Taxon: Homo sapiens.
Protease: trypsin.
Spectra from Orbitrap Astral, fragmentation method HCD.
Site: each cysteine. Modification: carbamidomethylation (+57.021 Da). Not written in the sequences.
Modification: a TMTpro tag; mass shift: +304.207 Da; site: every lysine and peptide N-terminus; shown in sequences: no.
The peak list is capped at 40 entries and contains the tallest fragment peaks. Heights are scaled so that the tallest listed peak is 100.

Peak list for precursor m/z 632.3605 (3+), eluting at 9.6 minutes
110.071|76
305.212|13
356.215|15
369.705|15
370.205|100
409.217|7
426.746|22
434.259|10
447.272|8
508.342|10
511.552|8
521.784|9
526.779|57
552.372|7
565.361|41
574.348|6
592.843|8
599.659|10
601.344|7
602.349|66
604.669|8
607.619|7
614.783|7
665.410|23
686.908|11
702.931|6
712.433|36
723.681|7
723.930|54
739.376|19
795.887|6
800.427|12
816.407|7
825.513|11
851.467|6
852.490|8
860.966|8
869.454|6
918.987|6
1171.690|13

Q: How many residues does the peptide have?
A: Residue count: 12.

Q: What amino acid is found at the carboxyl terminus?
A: Lysine, symbol K.

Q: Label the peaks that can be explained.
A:
508.34  y2 +GK
565.36  y3 +G
712.43  y4 +F
825.51  y5 +L
434.26  b1 +E
602.35  b3 +PA
370.21  b4++ +H
852.49  b5 +L
426.75  b5++
526.78  b7-H2O++
574.35  a3
110.07  immonium H
305.21  whole tag

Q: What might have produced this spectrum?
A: EPAHLMSLFGGK
Reliability: 99%
Also possible: none found

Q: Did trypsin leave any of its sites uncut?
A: Zero.

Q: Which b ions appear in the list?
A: b1, b3, b4 and b5.

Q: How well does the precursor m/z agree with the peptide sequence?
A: Theory gives m/z 632.3617; the error is then -1.9 ppm.

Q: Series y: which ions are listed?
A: y2, y3, y4 and y5.